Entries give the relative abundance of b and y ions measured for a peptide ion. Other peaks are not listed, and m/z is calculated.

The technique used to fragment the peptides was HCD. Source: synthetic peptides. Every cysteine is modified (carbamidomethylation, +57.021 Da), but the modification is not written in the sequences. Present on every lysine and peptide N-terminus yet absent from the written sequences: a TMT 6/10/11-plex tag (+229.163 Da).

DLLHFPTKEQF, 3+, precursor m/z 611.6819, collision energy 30
294.14	1	y2
345.20	3	b1
354.72	100	b4 2+
428.25	32	b5 2+
458.28	4	b2
476.78	1	b6 2+
489.78	41	y6 2+
527.30	1	b7 2+
563.31	21	y7 2+
571.37	42	b3
631.84	1	y8 2+
705.93	3	b8 2+
708.42	30	b4
770.45	2	b9 2+
780.45	4	y4
855.49	12	b5
881.49	5	y5
978.55	56	y6
1125.61	5	y7

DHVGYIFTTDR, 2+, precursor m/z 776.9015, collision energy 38
175.12	100	y1
290.15	6	y2
345.20	98	b1
391.19	7	y3
401.21	36	b5 2+
457.75	15	b6 2+
482.26	86	b2
492.24	6	y4
581.32	32	b3
604.81	5	y10 2+
638.35	29	b4
639.31	13	y5
752.39	10	y6
801.41	47	b5
914.49	21	b6
915.46	12	y7
972.48	51	y8
1061.56	9	b7
1071.55	23	y9
1208.61	55	y10
1378.68	16	b10

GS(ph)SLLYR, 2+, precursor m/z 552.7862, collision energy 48
175.12	100	y1
287.19	18	b1
338.18	20	y2
451.27	10	y3
454.19	4	b2
541.22	2	b3
564.35	6	y4
651.38	7	y5
654.31	5	b4

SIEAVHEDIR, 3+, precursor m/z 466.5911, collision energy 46
175.12	49	y1
288.20	100	y2
317.20	47	b1
335.17	3	y5 2+
403.23	6	y3
430.29	41	b2
559.33	97	b3
630.37	31	b4
669.33	7	y5
729.43	4	b5

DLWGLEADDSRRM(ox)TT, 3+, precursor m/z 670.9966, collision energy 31
120.07	5	y1
221.11	3	y2
340.68	2	y5 2+
345.20	28	b1
384.20	100	y6 2+
441.71	59	y7 2+
458.28	20	b2
499.22	4	y8 2+
524.25	3	y4
534.74	34	y9 2+
684.31	3	y12 2+
701.38	45	b4
744.37	3	b11 2+
777.35	3	y13 2+
814.47	19	b5
822.42	1	b12 2+
833.90	5	y14 2+
895.94	14	b13 2+
943.51	17	b6
1014.55	2	b7
1129.57	16	b8
1244.60	15	b9

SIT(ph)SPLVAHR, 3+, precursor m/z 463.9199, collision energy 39
156.59	3	y2 2+
175.12	57	y1
192.11	5	y3 2+
241.65	3	y4 2+
298.19	2	y5 2+
312.18	18	y2
317.20	26	b1
346.71	8	y6 2+
383.21	65	y3
430.29	21	b2
482.28	100	y4
595.37	47	y5
692.42	22	y6
698.33	3	b4